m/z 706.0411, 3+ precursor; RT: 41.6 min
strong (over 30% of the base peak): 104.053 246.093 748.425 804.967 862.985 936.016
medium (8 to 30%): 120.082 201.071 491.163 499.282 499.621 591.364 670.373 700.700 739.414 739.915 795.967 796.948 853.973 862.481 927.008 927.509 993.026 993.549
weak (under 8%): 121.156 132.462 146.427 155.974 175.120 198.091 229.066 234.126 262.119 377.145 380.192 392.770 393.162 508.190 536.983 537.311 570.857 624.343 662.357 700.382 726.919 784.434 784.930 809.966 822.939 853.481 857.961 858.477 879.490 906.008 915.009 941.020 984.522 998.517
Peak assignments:
104.053	M immonium
120.082	F immonium
175.120	y1
229.066	b2-NH3
234.126	internal NF-CO
246.093	b2
262.119	internal NF
377.145	internal NFD
392.770	y6(2+)
393.162	b3
491.163	b4-NH3
508.190	b4
570.857	y9(2+)
624.343	y15(3+)
662.357	y16(3+)
739.414	y12-H2O(2+)
739.915	y12-NH3(2+)
748.425	y12(2+)
795.967	y13-H2O(2+)
804.967	y13(2+)
853.481	y14-H2O(2+)
853.973	y14-NH3(2+)
862.481	y14(2+)
862.985	y14(2+) M+1
927.008	y15-H2O(2+)
927.509	y15-NH3(2+)
936.016	y15(2+)
984.522	y16-NH3(2+)
Call: MNFDLPEELQDIRRLAR
Estimated probability: 99%
Modified residues: none
Formula: C91H150N28O28S
Calculated monoisotopic mass: 2115.0895 Da
Matched intensity: 71%
Bonds covered: 8 of 16
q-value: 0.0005
Protein: Glutaryl-CoA dehydrogenase (Non-decarboxylating) (SAMN02745219_00003, A0A1M6A4N6)
Observed mass: 2115.101 Da

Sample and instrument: The sample comes from Desulfofundulus sp. TPOSR. Experimental condition: strain: TPOSR (DSM 110707); genome: GCF_011393055.1; material: cells; time: mid-exponential phase. For digestion, trypsin was used. Fragmentation was carried out by HCD, with Orbitrap Exploris 480 as the instrument.